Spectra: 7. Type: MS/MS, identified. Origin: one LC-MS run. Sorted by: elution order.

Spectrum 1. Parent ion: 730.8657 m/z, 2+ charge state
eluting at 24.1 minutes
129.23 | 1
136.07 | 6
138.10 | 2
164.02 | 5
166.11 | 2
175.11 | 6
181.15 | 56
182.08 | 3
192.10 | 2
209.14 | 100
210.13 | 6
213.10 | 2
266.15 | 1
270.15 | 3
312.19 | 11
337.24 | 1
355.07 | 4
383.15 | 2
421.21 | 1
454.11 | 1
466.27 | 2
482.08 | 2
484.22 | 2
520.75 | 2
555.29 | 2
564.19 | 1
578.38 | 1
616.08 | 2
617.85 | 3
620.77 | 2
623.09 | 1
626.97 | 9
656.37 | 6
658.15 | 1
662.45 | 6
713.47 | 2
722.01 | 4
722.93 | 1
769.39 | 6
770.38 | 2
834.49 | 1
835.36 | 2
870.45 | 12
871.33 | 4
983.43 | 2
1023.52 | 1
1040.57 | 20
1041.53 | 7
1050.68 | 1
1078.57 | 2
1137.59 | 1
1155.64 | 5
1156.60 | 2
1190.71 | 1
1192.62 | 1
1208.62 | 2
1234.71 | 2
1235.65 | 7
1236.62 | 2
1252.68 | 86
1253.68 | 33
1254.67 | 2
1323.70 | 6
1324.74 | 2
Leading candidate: HAPDGLTITNEHR
Conf.: near certain, 99%
Calculated monoisotopic mass: 1459.7168 Da
Protein match: Aminomethyltransferase (gcvT, I7GD70)
Observed mass: 1459.717 Da
Residues whose order the peaks leave open: G5-L6, N10-E11
Assigned peaks:
129.23 | 1 ?
136.07 | 6 ?
138.10 | 2 ?
164.02 | 5 ?
166.11 | 2 ?
175.11 | 6 y1
181.15 | 56 a2
182.08 | 3 ?
192.10 | 2 b2-NH3
209.14 | 100 b2
210.13 | 6 ?
213.10 | 2 ?
266.15 | 1 ?
270.15 | 3 ?
312.19 | 11 y2
337.24 | 1 ?
355.07 | 4 ?
383.15 | 2 ?
421.21 | 1 b4
454.11 | 1 ?
466.27 | 2 ?
482.08 | 2 ?
484.22 | 2 ?
520.75 | 2 y9++
555.29 | 2 y4
564.19 | 1 ?
578.38 | 1 ?
616.08 | 2 ?
617.85 | 3 y11-H2O++
620.77 | 2 ?
623.09 | 1 ?
626.97 | 9 y11++
656.37 | 6 y5
658.15 | 1 ?
662.45 | 6 y12++
713.47 | 2 ?
722.01 | 4 precursor-H2O++
722.93 | 1 ?
769.39 | 6 y6
770.38 | 2 y6 13C
834.49 | 1 ?
835.36 | 2 ?
870.45 | 12 y7
871.33 | 4 y7 13C
983.43 | 2 ?
1023.52 | 1 ?
1040.57 | 20 y9
1041.53 | 7 y9 13C
1050.68 | 1 ?
1078.57 | 2 ?
1137.59 | 1 ?
1155.64 | 5 y10
1156.60 | 2 y10 13C
1190.71 | 1 ?
1192.62 | 1 ?
1208.62 | 2 ?
1234.71 | 2 y11-H2O
1235.65 | 7 y11-NH3
1236.62 | 2 y11-NH3 13C
1252.68 | 86 y11
1253.68 | 33 y11 13C
1254.67 | 2 ?
1323.70 | 6 y12
1324.74 | 2 y12 13C

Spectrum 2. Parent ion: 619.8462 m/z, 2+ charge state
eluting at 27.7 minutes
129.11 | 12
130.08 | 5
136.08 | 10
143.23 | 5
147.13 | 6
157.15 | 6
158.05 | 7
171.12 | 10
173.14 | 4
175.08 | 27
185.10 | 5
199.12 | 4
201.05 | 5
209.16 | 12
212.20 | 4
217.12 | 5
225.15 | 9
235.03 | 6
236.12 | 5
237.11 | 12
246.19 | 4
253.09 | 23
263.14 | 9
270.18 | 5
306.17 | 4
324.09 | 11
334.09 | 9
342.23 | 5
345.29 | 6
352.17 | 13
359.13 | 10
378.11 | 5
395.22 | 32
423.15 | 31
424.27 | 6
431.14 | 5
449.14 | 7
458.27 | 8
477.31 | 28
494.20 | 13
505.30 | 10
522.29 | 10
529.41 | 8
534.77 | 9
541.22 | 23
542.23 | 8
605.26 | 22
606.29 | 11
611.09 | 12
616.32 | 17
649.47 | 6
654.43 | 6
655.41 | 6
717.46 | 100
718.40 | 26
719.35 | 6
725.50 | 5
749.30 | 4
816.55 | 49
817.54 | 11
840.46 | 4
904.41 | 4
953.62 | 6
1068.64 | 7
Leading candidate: VADHVTSAVIAR
Conf.: near certain, 99%
Calculated monoisotopic mass: 1237.6779 Da
Observed mass: 1237.678 Da
Residues whose order the peaks leave open: V1-A2
Assigned peaks:
129.11 | 12 ?
130.08 | 5 ?
136.08 | 10 ?
143.23 | 5 a2
147.13 | 6 ?
157.15 | 6 y1-H2O
158.05 | 7 y1-NH3
171.12 | 10 b2
173.14 | 4 ?
175.08 | 27 y1
185.10 | 5 ?
199.12 | 4 ?
201.05 | 5 ?
209.16 | 12 ?
212.20 | 4 ?
217.12 | 5 ?
225.15 | 9 ?
235.03 | 6 ?
236.12 | 5 ?
237.11 | 12 ?
246.19 | 4 y2
253.09 | 23 ?
263.14 | 9 ?
270.18 | 5 ?
306.17 | 4 ?
324.09 | 11 ?
334.09 | 9 ?
342.23 | 5 y3-NH3
345.29 | 6 ?
352.17 | 13 ?
359.13 | 10 y3
378.11 | 5 ?
395.22 | 32 a4
423.15 | 31 b4
424.27 | 6 b4 13C
431.14 | 5 ?
449.14 | 7 ?
458.27 | 8 y4
477.31 | 28 y9++
494.20 | 13 a5
505.30 | 10 ?
522.29 | 10 b5
529.41 | 8 y5
534.77 | 9 y10++
541.22 | 23 ?
542.23 | 8 ?
605.26 | 22 b6-H2O
606.29 | 11 b6-H2O 13C
611.09 | 12 precursor-H2O++
616.32 | 17 y6
649.47 | 6 ?
654.43 | 6 ?
655.41 | 6 ?
717.46 | 100 y7
718.40 | 26 y7 13C
719.35 | 6 ?
725.50 | 5 ?
749.30 | 4 ?
816.55 | 49 y8
817.54 | 11 y8 13C
840.46 | 4 ?
904.41 | 4 ?
953.62 | 6 y9
1068.64 | 7 y10

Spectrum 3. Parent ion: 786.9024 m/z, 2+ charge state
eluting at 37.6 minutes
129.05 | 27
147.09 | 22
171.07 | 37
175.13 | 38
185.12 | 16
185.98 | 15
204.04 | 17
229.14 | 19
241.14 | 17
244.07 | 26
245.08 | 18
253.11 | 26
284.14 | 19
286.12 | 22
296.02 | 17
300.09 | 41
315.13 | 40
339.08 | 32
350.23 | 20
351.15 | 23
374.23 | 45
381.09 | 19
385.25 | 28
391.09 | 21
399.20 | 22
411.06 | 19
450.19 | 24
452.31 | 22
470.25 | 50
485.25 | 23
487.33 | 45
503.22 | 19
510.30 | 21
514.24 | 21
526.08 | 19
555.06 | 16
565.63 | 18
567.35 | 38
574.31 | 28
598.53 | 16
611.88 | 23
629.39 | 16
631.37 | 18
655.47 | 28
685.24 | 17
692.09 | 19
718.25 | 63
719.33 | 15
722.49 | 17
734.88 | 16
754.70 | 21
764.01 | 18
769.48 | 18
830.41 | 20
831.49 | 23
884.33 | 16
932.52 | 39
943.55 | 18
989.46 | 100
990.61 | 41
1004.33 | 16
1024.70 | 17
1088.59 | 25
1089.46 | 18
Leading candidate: GLGQEVGTLSGGNQQK
Conf.: near certain, 99%
Calculated monoisotopic mass: 1571.7903 Da
Protein match: Ribose transport ATP-binding protein RbsA (MSMEG_3602, A0QYB7)
Observed mass: 1571.790 Da
Residues whose order the peaks leave open: G1-L2, G3-E5, G12-Q15
Assigned peaks:
129.05 | 27 ?
147.09 | 22 y1
171.07 | 37 b2
175.13 | 38 ?
185.12 | 16 ?
185.98 | 15 ?
204.04 | 17 ?
229.14 | 19 ?
241.14 | 17 ?
244.07 | 26 ?
245.08 | 18 ?
253.11 | 26 ?
284.14 | 19 ?
286.12 | 22 ?
296.02 | 17 ?
300.09 | 41 ?
315.13 | 40 ?
339.08 | 32 b4-NH3
350.23 | 20 ?
351.15 | 23 ?
374.23 | 45 ?
381.09 | 19 ?
385.25 | 28 y3-H2O
391.09 | 21 ?
399.20 | 22 ?
411.06 | 19 ?
450.19 | 24 ?
452.31 | 22 ?
470.25 | 50 ?
485.25 | 23 b5
487.33 | 45 ?
503.22 | 19 ?
510.30 | 21 ?
514.24 | 21 ?
526.08 | 19 ?
555.06 | 16 ?
565.63 | 18 ?
567.35 | 38 b6-NH3
574.31 | 28 y5
598.53 | 16 ?
611.88 | 23 ?
629.39 | 16 ?
631.37 | 18 y6
655.47 | 28 ?
685.24 | 17 ?
692.09 | 19 ?
718.25 | 63 y7
719.33 | 15 y7 13C
722.49 | 17 ?
734.88 | 16 ?
754.70 | 21 ?
764.01 | 18 ?
769.48 | 18 ?
830.41 | 20 ?
831.49 | 23 y8
884.33 | 16 ?
932.52 | 39 y9
943.55 | 18 ?
989.46 | 100 y10
990.61 | 41 y10 13C
1004.33 | 16 ?
1024.70 | 17 ?
1088.59 | 25 y11
1089.46 | 18 y11 13C

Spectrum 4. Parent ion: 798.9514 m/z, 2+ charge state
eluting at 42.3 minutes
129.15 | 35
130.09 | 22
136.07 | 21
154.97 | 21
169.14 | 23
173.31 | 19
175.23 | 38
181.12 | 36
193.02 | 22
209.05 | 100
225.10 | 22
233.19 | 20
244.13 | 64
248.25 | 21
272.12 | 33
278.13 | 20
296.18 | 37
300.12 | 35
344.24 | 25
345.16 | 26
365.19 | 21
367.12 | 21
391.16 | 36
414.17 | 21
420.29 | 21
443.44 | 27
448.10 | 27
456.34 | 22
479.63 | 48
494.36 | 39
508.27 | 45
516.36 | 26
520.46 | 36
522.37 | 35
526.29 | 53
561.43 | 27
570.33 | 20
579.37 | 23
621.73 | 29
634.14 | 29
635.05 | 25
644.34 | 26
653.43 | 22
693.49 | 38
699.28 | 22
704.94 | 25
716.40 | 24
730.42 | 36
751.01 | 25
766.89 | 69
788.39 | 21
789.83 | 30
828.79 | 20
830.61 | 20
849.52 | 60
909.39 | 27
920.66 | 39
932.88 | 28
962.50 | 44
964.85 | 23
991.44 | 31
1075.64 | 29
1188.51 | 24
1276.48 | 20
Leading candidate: HASIIILTSGTTGTPK
Conf.: near certain, 99%
Calculated monoisotopic mass: 1595.8883 Da
Observed mass: 1595.888 Da
Residues whose order the peaks leave open: H1-A2, L7-G13, P15-K16
Assigned peaks:
129.15 | 35 y1-H2O
130.09 | 22 ?
136.07 | 21 ?
154.97 | 21 ?
169.14 | 23 ?
173.31 | 19 ?
175.23 | 38 ?
181.12 | 36 a2
193.02 | 22 ?
209.05 | 100 b2
225.10 | 22 ?
233.19 | 20 ?
244.13 | 64 y2
248.25 | 21 ?
272.12 | 33 ?
278.13 | 20 b3-H2O
296.18 | 37 b3
300.12 | 35 ?
344.24 | 25 ?
345.16 | 26 y3
365.19 | 21 ?
367.12 | 21 ?
391.16 | 36 b4-H2O
414.17 | 21 ?
420.29 | 21 ?
443.44 | 27 ?
448.10 | 27 ?
456.34 | 22 ?
479.63 | 48 ?
494.36 | 39 a5
508.27 | 45 ?
516.36 | 26 ?
520.46 | 36 ?
522.37 | 35 b5
526.29 | 53 ?
561.43 | 27 ?
570.33 | 20 ?
579.37 | 23 ?
621.73 | 29 ?
634.14 | 29 ?
635.05 | 25 ?
644.34 | 26 y7-NH3
653.43 | 22 ?
693.49 | 38 ?
699.28 | 22 ?
704.94 | 25 ?
716.40 | 24 ?
730.42 | 36 y15++ or b7-H2O
751.01 | 25 ?
766.89 | 69 ?
788.39 | 21 ?
789.83 | 30 precursor-H2O++
828.79 | 20 ?
830.61 | 20 ?
849.52 | 60 y9 or b8
909.39 | 27 ?
920.66 | 39 ?
932.88 | 28 ?
962.50 | 44 y10
964.85 | 23 ?
991.44 | 31 ?
1075.64 | 29 y11
1188.51 | 24 ?
1276.48 | 20 ?

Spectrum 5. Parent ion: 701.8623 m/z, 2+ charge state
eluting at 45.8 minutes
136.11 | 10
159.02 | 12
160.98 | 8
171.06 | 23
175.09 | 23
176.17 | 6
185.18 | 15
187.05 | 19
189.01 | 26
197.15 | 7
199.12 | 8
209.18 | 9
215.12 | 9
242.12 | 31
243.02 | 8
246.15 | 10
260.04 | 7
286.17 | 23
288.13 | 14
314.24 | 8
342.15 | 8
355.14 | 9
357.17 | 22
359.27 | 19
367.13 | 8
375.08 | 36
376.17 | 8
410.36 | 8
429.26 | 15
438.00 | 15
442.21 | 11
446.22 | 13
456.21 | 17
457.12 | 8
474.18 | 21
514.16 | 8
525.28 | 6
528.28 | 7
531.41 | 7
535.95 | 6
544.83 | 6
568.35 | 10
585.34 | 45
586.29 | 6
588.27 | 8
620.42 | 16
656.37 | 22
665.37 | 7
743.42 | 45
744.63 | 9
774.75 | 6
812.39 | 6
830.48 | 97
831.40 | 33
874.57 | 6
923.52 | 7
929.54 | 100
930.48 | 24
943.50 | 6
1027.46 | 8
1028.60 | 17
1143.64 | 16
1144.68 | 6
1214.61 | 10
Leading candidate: STADVVSSAPELAR
Conf.: near certain, 99%
Calculated monoisotopic mass: 1401.7100 Da
Protein match: P40 protein (MSMEG_0261, A0QP38)
Observed mass: 1401.710 Da
Residues whose order the peaks leave open: S1-T2, P10-E11
Assigned peaks:
136.11 | 10 ?
159.02 | 12 ?
160.98 | 8 a2
171.06 | 23 b2-H2O
175.09 | 23 y1
176.17 | 6 ?
185.18 | 15 ?
187.05 | 19 ?
189.01 | 26 b2
197.15 | 7 ?
199.12 | 8 ?
209.18 | 9 ?
215.12 | 9 ?
242.12 | 31 b3-H2O
243.02 | 8 ?
246.15 | 10 y2
260.04 | 7 b3
286.17 | 23 ?
288.13 | 14 ?
314.24 | 8 ?
342.15 | 8 y3-NH3
355.14 | 9 ?
357.17 | 22 b4-H2O
359.27 | 19 y3
367.13 | 8 ?
375.08 | 36 b4
376.17 | 8 b4 13C
410.36 | 8 ?
429.26 | 15 ?
438.00 | 15 ?
442.21 | 11 ?
446.22 | 13 a5
456.21 | 17 b5-H2O
457.12 | 8 ?
474.18 | 21 b5
514.16 | 8 ?
525.28 | 6 ?
528.28 | 7 ?
531.41 | 7 ?
535.95 | 6 ?
544.83 | 6 ?
568.35 | 10 y5-NH3
585.34 | 45 y5
586.29 | 6 y5 13C
588.27 | 8 ?
620.42 | 16 ?
656.37 | 22 y6
665.37 | 7 ?
743.42 | 45 y7
744.63 | 9 ?
774.75 | 6 ?
812.39 | 6 y8-H2O
830.48 | 97 y8
831.40 | 33 y8 13C
874.57 | 6 ?
923.52 | 7 ?
929.54 | 100 y9
930.48 | 24 y9 13C
943.50 | 6 ?
1027.46 | 8 b11-NH3
1028.60 | 17 y10
1143.64 | 16 y11
1144.68 | 6 y11 13C
1214.61 | 10 y12

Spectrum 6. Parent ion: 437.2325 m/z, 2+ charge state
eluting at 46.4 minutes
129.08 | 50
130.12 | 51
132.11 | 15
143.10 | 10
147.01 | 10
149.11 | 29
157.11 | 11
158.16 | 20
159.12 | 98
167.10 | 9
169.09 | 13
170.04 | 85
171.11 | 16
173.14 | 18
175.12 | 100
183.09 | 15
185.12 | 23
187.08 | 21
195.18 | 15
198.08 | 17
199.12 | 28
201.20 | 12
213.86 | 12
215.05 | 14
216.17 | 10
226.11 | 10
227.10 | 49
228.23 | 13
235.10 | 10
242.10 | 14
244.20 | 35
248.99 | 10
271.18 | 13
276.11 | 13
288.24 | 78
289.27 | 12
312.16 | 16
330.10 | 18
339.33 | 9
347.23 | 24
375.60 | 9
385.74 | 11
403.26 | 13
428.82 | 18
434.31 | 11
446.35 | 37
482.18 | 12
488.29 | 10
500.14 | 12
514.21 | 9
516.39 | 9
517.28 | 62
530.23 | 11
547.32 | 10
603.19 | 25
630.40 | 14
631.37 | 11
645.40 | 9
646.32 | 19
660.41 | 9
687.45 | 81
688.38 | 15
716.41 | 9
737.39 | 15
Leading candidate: WGIAVGDR
Conf.: near certain, 99%
Calculated monoisotopic mass: 872.4505 Da
Protein match: Erythritol/L-threitol dehydrogenase (eltD, A0QXD8)
Observed mass: 872.450 Da
Residues whose order the peaks leave open: G6-D7
Assigned peaks:
129.08 | 50 ?
130.12 | 51 ?
132.11 | 15 ?
143.10 | 10 ?
147.01 | 10 ?
149.11 | 29 ?
157.11 | 11 ?
158.16 | 20 y1-NH3
159.12 | 98 ?
167.10 | 9 ?
169.09 | 13 ?
170.04 | 85 ?
171.11 | 16 ?
173.14 | 18 ?
175.12 | 100 y1
183.09 | 15 ?
185.12 | 23 ?
187.08 | 21 ?
195.18 | 15 ?
198.08 | 17 ?
199.12 | 28 ?
201.20 | 12 ?
213.86 | 12 ?
215.05 | 14 ?
216.17 | 10 ?
226.11 | 10 b2-H2O
227.10 | 49 ?
228.23 | 13 ?
235.10 | 10 ?
242.10 | 14 ?
244.20 | 35 b2
248.99 | 10 ?
271.18 | 13 ?
276.11 | 13 ?
288.24 | 78 ?
289.27 | 12 ?
312.16 | 16 ?
330.10 | 18 ?
339.33 | 9 b3-H2O
347.23 | 24 y3
375.60 | 9 ?
385.74 | 11 ?
403.26 | 13 ?
428.82 | 18 ?
434.31 | 11 ?
446.35 | 37 y4
482.18 | 12 ?
488.29 | 10 ?
500.14 | 12 ?
514.21 | 9 ?
516.39 | 9 ?
517.28 | 62 y5
530.23 | 11 ?
547.32 | 10 ?
603.19 | 25 ?
630.40 | 14 y6
631.37 | 11 ?
645.40 | 9 ?
646.32 | 19 ?
660.41 | 9 ?
687.45 | 81 y7
688.38 | 15 y7 13C
716.41 | 9 ?
737.39 | 15 ?

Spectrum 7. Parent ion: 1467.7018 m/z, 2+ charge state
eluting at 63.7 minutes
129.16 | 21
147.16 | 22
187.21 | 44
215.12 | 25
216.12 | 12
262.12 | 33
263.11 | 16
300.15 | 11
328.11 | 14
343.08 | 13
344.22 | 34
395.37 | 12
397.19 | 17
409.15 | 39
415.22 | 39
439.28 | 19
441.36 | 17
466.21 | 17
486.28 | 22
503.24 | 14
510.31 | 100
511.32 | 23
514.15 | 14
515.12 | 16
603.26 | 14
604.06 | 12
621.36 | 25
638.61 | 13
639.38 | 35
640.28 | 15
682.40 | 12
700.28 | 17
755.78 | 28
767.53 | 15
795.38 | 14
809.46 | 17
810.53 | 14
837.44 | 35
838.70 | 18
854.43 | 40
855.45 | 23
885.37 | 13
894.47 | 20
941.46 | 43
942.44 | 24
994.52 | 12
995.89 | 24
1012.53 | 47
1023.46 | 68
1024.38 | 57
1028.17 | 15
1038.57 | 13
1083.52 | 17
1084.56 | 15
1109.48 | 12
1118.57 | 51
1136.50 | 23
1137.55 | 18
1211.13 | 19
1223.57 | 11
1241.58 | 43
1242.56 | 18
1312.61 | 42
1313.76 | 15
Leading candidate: TLEAVADHGEITGNTIAGTAASSQETFDK
Conf.: near certain, 99%
Calculated monoisotopic mass: 2933.3890 Da
Protein match: Transaldolase (tal, A0QWX9)
Observed mass: 2933.389 Da
Residues whose order the peaks leave open: T1-L2, A6-D7, T12-I16, G18-T19, S23-Q24
Assigned peaks:
129.16 | 21 y1-H2O
147.16 | 22 y1
187.21 | 44 a2
215.12 | 25 b2
216.12 | 12 ?
262.12 | 33 y2
263.11 | 16 ?
300.15 | 11 ?
328.11 | 14 ?
343.08 | 13 ?
344.22 | 34 b3
395.37 | 12 ?
397.19 | 17 b4-H2O
409.15 | 39 y3
415.22 | 39 b4
439.28 | 19 ?
441.36 | 17 ?
466.21 | 17 ?
486.28 | 22 a5
503.24 | 14 ?
510.31 | 100 y4
511.32 | 23 y4 13C
514.15 | 14 ?
515.12 | 16 ?
603.26 | 14 ?
604.06 | 12 ?
621.36 | 25 ?
638.61 | 13 ?
639.38 | 35 y5
640.28 | 15 y5 13C
682.40 | 12 b7-H2O
700.28 | 17 b7
755.78 | 28 ?
767.53 | 15 ?
795.38 | 14 ?
809.46 | 17 a8
810.53 | 14 ?
837.44 | 35 b8
838.70 | 18 ?
854.43 | 40 y7
855.45 | 23 y7 13C
885.37 | 13 ?
894.47 | 20 b9
941.46 | 43 y8
942.44 | 24 y8 13C
994.52 | 12 y9-H2O
995.89 | 24 ?
1012.53 | 47 y9
1023.46 | 68 b10
1024.38 | 57 ?
1028.17 | 15 ?
1038.57 | 13 ?
1083.52 | 17 y10
1084.56 | 15 ?
1109.48 | 12 ?
1118.57 | 51 ?
1136.50 | 23 b11
1137.55 | 18 b11 13C
1211.13 | 19 y24++
1223.57 | 11 y12-H2O
1241.58 | 43 y12
1242.56 | 18 y12 13C
1312.61 | 42 y13
1313.76 | 15 y13 13C

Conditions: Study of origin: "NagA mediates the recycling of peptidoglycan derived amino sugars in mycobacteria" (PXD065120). The material is from Mycolicibacterium smegmatis. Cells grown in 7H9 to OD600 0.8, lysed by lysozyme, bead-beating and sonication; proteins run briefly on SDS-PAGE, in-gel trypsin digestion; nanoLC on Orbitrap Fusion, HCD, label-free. Experimental condition: material: whole cells; medium: Middlebrook 7H9; time: mid-exponential phase (OD600 0.8); genotype: nagA deletion mutant. The proteins had been digested by trypsin. Instrument of acquisition: Orbitrap Fusion. Fragments were measured at unit resolution, so match them within 0.5 m/z.